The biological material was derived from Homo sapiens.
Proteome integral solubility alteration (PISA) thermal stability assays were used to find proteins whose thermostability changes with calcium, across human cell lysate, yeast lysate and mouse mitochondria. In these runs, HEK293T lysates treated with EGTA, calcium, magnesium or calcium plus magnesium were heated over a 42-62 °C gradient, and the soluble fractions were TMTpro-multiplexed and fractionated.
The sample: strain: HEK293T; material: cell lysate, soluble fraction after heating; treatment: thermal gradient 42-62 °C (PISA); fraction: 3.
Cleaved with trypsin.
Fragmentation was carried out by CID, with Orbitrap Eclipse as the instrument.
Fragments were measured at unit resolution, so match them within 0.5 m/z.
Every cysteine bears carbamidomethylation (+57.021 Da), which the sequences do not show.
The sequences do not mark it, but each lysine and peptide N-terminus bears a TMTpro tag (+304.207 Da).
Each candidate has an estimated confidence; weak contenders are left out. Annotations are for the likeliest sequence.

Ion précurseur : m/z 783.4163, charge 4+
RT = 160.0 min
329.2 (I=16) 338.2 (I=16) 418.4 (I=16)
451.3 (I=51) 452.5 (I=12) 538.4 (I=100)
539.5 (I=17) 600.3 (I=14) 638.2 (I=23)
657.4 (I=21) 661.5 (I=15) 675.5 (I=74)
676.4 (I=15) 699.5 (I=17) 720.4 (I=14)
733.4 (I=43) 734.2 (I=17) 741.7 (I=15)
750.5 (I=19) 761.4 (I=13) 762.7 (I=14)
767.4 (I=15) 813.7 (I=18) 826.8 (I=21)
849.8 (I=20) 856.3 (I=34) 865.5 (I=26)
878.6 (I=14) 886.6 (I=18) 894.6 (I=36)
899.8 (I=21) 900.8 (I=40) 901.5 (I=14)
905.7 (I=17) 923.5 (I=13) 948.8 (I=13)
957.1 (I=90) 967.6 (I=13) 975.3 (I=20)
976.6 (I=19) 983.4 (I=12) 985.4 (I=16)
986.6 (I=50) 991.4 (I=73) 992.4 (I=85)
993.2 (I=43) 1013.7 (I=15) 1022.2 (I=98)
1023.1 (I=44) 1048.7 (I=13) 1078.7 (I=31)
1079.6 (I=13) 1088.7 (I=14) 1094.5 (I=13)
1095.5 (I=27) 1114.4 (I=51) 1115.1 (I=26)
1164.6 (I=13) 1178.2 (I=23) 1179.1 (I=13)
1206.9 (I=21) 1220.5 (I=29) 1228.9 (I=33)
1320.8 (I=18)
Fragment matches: 451.3 y1; 538.4 y2; 675.5 y3; 338.2 y3++; 1088.7 y7; 991.4 y14++; 661.5 y14+++; 1048.7 y15++; 699.5 y15+++; 418.4 b1; 720.4 b4; 1220.5 b9; 826.8 b12++; 1022.2 b15++; 1078.7 b16++; 1114.4 b17++; 1178.2 b18++; 1228.9 b19++; 657.4 y3-H2O; 886.6 y5-H2O; 539.5 y2 isotope; 676.4 y3 isotope
Sequence: ITSNAMINACRDFLMLAQTHSK, probability 99%
Modifications: only the fixed ones
Monoisotopic mass: 3129.6383 Da
Precursor error: -0.7 ppm
Share of listed intensity explained: 43%
Bonds covered: 13 of 21
Protein: Oxysterol-binding protein 1 (OSBP, P22059)
Protein's organism: Homo sapiens